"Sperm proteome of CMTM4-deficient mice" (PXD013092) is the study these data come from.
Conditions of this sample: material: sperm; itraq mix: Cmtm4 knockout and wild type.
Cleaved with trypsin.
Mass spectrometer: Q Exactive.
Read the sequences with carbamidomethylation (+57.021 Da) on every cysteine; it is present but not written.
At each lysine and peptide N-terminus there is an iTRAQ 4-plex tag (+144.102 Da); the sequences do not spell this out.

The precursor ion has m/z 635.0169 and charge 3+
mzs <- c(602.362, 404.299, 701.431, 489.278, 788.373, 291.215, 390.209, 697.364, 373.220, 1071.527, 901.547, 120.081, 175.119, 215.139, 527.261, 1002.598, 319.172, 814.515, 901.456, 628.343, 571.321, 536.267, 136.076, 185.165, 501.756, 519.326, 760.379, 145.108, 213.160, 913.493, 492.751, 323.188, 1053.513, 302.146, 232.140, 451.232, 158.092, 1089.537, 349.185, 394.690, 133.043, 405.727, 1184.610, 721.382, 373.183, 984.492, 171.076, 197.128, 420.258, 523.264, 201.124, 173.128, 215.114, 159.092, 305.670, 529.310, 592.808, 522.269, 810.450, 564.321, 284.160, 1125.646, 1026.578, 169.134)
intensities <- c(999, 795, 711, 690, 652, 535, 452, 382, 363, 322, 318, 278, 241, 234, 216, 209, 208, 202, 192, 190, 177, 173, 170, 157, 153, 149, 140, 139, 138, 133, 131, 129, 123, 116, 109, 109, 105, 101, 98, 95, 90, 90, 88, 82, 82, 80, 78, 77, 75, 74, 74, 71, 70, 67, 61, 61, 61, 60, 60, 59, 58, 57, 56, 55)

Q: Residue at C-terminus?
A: Arginine, written R.

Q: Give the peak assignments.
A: 133.043 [Imm-C(cam)], 145.108 [intact tag], 158.092 [y1-NH3], 173.128 [internal SL-CO], 175.119 [y1], 185.165 [internal LV-CO], 197.128 [internal LT-H2O], 201.124 [internal SL], 213.160 [internal LV], 215.114 [y2-NH3], 215.139 [internal LT], 232.140 [y2], 302.146 [y3-NH3], 319.172 [y3], 373.183 [y4-NH3], 373.220 [b2], 390.209 [y4], 489.278 [y5], 571.321 [b4], 602.362 [y6], 628.343 [b5], 701.431 [y7], 760.379 [a6], 788.373 [b6], 814.515 [y8], 901.456 [b7], 901.547 [y9], 984.492 [b8-H2O], 1002.598 [y10], 1071.527 [b9-H2O], 1089.537 [b9], 1184.610 [b10-H2O]

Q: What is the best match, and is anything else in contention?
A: LDPTGCLTSLVLVASGR 99%

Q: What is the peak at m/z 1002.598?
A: Peak at m/z 1002.598, assigned y10: the last 10 residues (TSLVLVASGR), charge 1+.

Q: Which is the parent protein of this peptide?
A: Alpha-mannosidase 2C1 (Man2c1, Q91W89), residues 697 to 713.

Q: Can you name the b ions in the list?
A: b2, b4, b5, b6, b7 and b9.